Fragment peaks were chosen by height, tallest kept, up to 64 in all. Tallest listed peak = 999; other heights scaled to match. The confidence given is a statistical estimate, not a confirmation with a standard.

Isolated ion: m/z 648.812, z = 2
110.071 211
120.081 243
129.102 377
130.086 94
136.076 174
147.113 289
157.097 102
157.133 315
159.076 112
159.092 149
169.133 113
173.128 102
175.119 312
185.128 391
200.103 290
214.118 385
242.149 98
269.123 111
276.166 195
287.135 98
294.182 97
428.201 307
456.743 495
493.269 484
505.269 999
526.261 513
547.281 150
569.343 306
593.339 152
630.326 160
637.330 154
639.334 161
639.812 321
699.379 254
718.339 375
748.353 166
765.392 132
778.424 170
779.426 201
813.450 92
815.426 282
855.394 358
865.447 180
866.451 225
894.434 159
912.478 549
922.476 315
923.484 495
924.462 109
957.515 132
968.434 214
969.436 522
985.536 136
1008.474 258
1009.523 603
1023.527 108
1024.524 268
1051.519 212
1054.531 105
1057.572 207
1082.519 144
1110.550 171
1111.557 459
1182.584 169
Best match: SGTPVHC(+45.99)PSPIR
Match confidence: fairly high, 90%
Runners-up: none
Molecular formula: C54H89N17O16S2
Calculated mass: 1295.6115 Da
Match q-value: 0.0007
Source protein: BAG family molecular chaperone regulator 3 (Bag3, A6IA08)
Residues: 286-297
Protein's organism: Rattus norvegicus
Precursor neutral mass: 1295.609 Da
Order taken from the database: S1-T3, P4-V5, P8-I11
Ions assigned: 175.119: y1; 569.343: y5; 718.339: y6; 855.394: y7; 428.201: y7++; 1051.519: y9; 526.261: y9++; 639.812: p-H2O++; 110.071: H immonium

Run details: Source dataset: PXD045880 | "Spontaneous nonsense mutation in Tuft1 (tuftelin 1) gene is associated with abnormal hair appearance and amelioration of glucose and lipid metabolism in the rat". In terms of species, the sample is from Rattus norvegicus. Sample details: strain: BXH6 recombinant inbred; material: liver; genotype: Tuft1 nonsense mutant. The digestion used trypsin. Setup: Orbitrap Exploris 480, HCD.